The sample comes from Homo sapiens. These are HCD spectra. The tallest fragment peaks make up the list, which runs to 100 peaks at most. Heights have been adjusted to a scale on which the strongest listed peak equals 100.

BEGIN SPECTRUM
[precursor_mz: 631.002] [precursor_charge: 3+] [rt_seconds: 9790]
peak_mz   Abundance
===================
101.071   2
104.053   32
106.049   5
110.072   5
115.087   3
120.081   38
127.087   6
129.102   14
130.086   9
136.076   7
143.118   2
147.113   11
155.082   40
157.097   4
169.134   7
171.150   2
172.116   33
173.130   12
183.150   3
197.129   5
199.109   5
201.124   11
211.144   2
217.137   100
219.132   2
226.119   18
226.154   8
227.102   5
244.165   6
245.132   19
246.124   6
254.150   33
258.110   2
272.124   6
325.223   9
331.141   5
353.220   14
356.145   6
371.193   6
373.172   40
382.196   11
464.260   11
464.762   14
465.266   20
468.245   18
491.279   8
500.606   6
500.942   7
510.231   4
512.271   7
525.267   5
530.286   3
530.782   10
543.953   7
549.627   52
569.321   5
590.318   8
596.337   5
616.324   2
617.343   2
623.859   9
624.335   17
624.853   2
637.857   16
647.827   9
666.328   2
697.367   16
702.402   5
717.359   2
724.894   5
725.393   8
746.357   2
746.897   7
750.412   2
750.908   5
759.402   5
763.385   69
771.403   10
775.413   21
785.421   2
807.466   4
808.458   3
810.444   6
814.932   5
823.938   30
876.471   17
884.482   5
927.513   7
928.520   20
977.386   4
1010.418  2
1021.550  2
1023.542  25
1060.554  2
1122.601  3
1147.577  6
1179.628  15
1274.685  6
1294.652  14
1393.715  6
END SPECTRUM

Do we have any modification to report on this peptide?
No modifications to list.

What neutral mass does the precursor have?
Taking the proton mass 1.00728 off the m/z and then multiplying by 3 gives 1889.984 Da.

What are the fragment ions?
373.17 y3 +PQE, 510.23 y4 +H, 666.33 y5 +R, 763.39 y6 +P, 382.20 y6²⁺, 876.47 y7 +L, 1023.54 y8 +F, 512.27 y8²⁺, 1122.60 y9 +V, 1179.63 y10 +G, 590.32 y10²⁺, 1294.65 y11 +D, 647.83 y11²⁺, 1393.72 y12 +V, 697.37 y12²⁺, 746.90 y13²⁺ +V, 775.41 y14²⁺ +G, 823.94 y15²⁺ +P, 549.63 y15³⁺, 245.13 b2 +MI, 258.11 y2-H2O, 356.15 y3-NH3, 746.36 y6-NH3, 814.93 y15-H2O²⁺, 750.91 b14-H2O²⁺, 217.14 a2, 127.09 internal PG-CO, 129.10 internal GV-CO, 155.08 internal PG, 157.10 internal GV, 183.15 internal IP-CO, 211.14 internal IP, 226.12 internal PQ, 254.15 internal PGV, 272.12 internal VDG, 353.22 internal PGVV, 371.19 internal GVVD, 468.25 internal PGVVD, 525.27 internal PGVVDG, 101.07 imm Q, 104.05 imm M, 110.07 imm H, 120.08 imm F

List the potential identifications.
MIPGVVDGVFLPRHPQE (prob. 99%)